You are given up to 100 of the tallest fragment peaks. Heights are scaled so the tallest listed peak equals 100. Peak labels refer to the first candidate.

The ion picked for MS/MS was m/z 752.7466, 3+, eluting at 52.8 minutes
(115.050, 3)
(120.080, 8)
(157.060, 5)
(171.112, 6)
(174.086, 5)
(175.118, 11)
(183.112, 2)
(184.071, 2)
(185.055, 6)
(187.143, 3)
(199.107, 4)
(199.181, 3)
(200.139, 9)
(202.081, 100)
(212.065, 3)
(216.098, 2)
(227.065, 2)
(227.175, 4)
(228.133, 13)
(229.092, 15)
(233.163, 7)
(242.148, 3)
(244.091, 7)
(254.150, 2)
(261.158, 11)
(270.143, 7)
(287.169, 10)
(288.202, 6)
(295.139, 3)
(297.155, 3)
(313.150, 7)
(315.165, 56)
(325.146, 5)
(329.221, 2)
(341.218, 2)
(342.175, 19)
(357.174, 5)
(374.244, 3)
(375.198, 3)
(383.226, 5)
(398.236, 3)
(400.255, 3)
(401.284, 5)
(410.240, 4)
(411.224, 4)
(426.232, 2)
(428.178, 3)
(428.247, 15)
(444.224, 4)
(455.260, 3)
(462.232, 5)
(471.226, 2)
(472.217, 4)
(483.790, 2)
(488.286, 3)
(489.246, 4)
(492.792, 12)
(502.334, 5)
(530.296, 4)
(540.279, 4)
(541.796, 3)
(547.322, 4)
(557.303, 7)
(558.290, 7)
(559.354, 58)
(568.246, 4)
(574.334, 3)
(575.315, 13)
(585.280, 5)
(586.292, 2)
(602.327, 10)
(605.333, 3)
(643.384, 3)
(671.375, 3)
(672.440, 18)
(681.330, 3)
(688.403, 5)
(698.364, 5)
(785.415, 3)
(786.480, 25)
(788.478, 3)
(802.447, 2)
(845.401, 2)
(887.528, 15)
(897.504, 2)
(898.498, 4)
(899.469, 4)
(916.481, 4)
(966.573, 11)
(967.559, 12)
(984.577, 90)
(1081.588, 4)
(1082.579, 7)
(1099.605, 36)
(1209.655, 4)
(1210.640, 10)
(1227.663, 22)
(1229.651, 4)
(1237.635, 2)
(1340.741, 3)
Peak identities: 120.080 -> immonium F | 171.112 -> internal-IG | 174.086 -> a2 | 175.118 -> y1 | 184.071 -> b2-H2O | 185.055 -> b2-NH3 | 199.107 -> internal-PT | 199.181 -> internal-IL-CO | 200.139 -> internal-NI-CO | 202.081 -> b2 | 216.098 -> internal-TN | 227.175 -> internal-IL | 228.133 -> internal-NI | 229.092 -> internal-NN | 233.163 -> internal-LF-CO | 242.148 -> internal-LQ | 244.091 -> internal-QD | 261.158 -> internal-LF | 287.169 -> a3 | 288.202 -> y2 | 295.139 -> internal-PTN-H2O | 297.155 -> b3-H2O | 313.150 -> internal-PTN | 315.165 -> b3 | 341.218 -> internal-NIL | 342.175 -> internal-LNN | 357.174 -> internal-LQD | 374.244 -> internal-ILF | 375.198 -> internal-FLN | 400.255 -> a4 | 401.284 -> y3 | 410.240 -> b4-H2O | 411.224 -> b4-NH3 | 426.232 -> internal-PTNI | 428.178 -> internal-DPTN | 428.247 -> b4 | 455.260 -> internal-LNNL | 483.790 -> y9-H2O^2 | 488.286 -> internal-NILF | 489.246 -> internal-FLNN | 492.792 -> y9^2 | 502.334 -> y4 | 541.796 -> y10-NH3^2 | 547.322 -> a5 | 557.303 -> b5-H2O | 558.290 -> b5-NH3 | 559.354 -> y5 | 575.315 -> b5 | 605.333 -> y11-H2O^2 | 671.375 -> b6-NH3 | 672.440 -> y6 | 688.403 -> b6 | 785.415 -> b7-NH3 | 786.480 -> y7 | 802.447 -> b7 | 887.528 -> y8 | 916.481 -> b8 | 966.573 -> y9-H2O | 967.559 -> y9-NH3 | 984.577 -> y9 | 1081.588 -> y10-H2O | 1082.579 -> y10-NH3 | 1099.605 -> y10 | 1209.655 -> y11-H2O | 1210.640 -> y11-NH3 | 1227.663 -> y11 | 1340.741 -> y12
Proposed sequence: SNILFLNNLQDPTNIGTLLR
P(correct): 99%
Molecular formula: C100H166N28O31; Error: -4.2 ppm; Bonds covered: 18 of 19; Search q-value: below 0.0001; Precursor neutral mass: 2255.218 Da; Residues the ladder does not order: S1-N2

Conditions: The proteins underwent trypsin digestion. Spectra from Orbitrap Exploris 480, fragmentation method HCD.